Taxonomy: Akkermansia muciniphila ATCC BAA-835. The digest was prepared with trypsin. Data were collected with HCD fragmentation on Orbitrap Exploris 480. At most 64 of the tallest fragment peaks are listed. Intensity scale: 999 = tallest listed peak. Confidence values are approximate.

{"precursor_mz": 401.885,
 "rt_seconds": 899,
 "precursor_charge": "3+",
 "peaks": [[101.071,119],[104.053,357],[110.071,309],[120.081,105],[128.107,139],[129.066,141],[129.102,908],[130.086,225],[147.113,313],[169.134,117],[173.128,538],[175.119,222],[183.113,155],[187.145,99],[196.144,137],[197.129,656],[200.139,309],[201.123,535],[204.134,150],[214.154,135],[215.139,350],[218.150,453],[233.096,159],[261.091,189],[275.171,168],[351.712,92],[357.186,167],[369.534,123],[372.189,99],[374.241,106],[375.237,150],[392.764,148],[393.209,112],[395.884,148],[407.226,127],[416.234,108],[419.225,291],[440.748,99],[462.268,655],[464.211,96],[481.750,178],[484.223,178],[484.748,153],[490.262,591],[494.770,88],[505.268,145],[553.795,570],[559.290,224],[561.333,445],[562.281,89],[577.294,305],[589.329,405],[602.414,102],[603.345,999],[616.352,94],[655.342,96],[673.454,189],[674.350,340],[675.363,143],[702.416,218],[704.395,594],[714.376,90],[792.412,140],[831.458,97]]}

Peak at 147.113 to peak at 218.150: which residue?
The spacing comes out at 71.037. That corresponds to alanine (A), residue mass 71.037.

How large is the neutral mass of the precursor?
Result 1202.633 Da; calc: (m/z − 1.00728) × 3.

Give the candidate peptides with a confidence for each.
1) QIMELGAKDAK - 0.99

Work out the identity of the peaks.
101.071	a1
104.053	Imm-M
129.102	y1-18
130.086	y1-17
147.113	y1
200.139	y2-18
201.123	y2-17
214.154	a2
218.150	y2
351.712	y7^2
372.189	GAKD internal
395.884	p-18^3
407.226	y8-18^2
416.234	y8^2
481.750	y9^2
484.223	b4-18
484.748	b9-18^2
589.329	y6
702.416	y7
831.458	y8

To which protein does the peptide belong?
Cell division protein FtsA (Amuc_1101, B2UR42), residues 557 to 567.

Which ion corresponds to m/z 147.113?
m/z 147.113 is identified as y1, representing the last residue (K), charge 1+.

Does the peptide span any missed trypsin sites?
1, C-terminal to K8.